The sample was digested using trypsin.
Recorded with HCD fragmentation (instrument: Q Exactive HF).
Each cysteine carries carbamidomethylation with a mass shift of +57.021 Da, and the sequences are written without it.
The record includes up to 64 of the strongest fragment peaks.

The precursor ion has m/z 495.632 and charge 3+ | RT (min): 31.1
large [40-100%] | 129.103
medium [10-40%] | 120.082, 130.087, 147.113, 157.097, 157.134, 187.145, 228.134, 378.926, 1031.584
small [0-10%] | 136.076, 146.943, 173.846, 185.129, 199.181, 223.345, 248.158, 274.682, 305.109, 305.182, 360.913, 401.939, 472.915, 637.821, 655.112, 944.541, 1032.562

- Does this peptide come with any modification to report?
  No.

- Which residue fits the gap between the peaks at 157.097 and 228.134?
  The spacing comes out at 71.037. That corresponds to alanine (A), residue mass 71.037.

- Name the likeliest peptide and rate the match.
  GVALLSSVRPTVGTK
Chance of being right: 0.99
Alternatives: none

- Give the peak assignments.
  129.10 a2 | 130.09 y1-NH3 | 147.11 y1 | 157.10 b2 | 157.13 internal AL-CO | 185.13 internal AL | 228.13 b3 | 248.16 y2 | 305.18 y3 | 1031.58 y10